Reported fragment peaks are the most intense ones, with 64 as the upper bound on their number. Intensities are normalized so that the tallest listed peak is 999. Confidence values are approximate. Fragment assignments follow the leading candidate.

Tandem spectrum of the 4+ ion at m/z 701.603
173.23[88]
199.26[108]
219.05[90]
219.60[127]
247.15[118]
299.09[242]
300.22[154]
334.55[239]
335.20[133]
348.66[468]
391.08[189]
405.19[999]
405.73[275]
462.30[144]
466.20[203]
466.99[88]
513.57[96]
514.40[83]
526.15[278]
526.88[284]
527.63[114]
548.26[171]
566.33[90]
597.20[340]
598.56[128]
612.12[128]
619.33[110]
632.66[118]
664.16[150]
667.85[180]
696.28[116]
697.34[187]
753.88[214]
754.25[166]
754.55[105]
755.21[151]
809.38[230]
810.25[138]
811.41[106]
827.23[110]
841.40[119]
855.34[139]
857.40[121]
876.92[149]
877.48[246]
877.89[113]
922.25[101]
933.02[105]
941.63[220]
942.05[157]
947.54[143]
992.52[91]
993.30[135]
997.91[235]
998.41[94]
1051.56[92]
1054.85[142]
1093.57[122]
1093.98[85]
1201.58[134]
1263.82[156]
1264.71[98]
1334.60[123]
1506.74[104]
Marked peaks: y3-H2O or b6^2 (405.19) | b5^2 (348.66) | b4 (597.20) | b4^2 (299.09) | y18^2 (997.91) | b6 (809.38) | y17^2 (941.63) | y14^2 (753.88) | b3 (466.20) | parent-H2O^4 (697.34) | y12^2 (667.85) | y11 (1263.82) | y16^2 (876.92) | y19^2 (1054.85) | y7 (855.34) | b6 iso1 (810.25) | y12 (1334.60) | y9 (1093.57) | b5 (696.28) | y14 (1506.74) | y11 iso1 (1264.71) | b8 (1051.56) | y8 (992.52)
Suggested sequence: RDH(cam)MVLLEFVTAAGITHGMDELYK
Match confidence: 0.40
Close rivals: (cam)-RDHMVLLEFVTAAGITHGMDELYK (confidence 0.20); RD(cam)HMVLLEFVTAAGITHGMDELYK (confidence 0.10)
Positional isomers that this scan does not fully resolve.
Precursor neutral mass: 2802.383 Da

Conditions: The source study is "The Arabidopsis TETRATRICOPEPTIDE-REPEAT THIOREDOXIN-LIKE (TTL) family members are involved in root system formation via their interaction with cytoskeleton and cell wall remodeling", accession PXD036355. Origin (species): Arabidopsis thaliana. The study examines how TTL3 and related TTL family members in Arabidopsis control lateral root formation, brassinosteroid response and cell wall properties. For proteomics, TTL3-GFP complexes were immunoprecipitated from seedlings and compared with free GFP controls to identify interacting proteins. Sample conditions: material: seedlings (2-week-old); extract: anti-GFP immunoprecipitate. Protease: trypsin. Instrument: Orbitrap Fusion. Low-resolution MS/MS; allow 0.5 m/z on fragment masses.